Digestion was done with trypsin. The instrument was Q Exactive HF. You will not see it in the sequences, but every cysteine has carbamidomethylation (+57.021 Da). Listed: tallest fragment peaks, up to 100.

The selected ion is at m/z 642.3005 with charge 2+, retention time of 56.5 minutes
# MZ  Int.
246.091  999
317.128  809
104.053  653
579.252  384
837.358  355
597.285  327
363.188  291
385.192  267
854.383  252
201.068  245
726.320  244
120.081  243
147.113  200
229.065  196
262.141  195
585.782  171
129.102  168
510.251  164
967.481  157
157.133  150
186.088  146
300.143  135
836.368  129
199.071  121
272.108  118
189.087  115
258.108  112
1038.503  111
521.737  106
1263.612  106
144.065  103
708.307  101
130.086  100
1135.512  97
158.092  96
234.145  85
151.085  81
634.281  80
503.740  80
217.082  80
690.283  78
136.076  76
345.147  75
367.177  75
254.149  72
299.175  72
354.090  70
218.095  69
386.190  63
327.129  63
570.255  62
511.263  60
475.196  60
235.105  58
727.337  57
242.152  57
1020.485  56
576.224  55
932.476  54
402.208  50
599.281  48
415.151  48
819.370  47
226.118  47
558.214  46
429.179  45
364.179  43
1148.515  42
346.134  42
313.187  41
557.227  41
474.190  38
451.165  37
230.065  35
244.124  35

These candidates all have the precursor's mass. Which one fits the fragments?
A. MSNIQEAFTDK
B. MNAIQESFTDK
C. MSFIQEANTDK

B - MNAIQESFTDK.

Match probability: 99%
Explained peaks: 104.053 -> imm(M) | 120.081 -> imm(F) | 129.102 -> y1-H2O | 130.086 -> y1-NH3 | 147.113 -> y1 | 158.092 -> internal NA-CO | 186.088 -> internal NA | 189.087 -> internal ES-CO | 199.071 -> internal ES-H2O | 217.082 -> internal ES | 218.095 -> a2 | 229.065 -> b2-NH3 | 242.152 -> internal IQ | 246.091 -> b2 | 258.108 -> internal QE | 262.141 -> y2 | 313.187 -> internal AIQ | 317.128 -> b3 | 363.188 -> y3 | 510.251 -> y4 | 597.285 -> y5 | 708.307 -> y6-H2O | 726.320 -> y6 | 836.368 -> y7-H2O | 837.358 -> y7-NH3 | 854.383 -> y7 | 967.481 -> y8 | 1020.485 -> y9-H2O | 1038.503 -> y9 | 1135.512 -> y10-NH3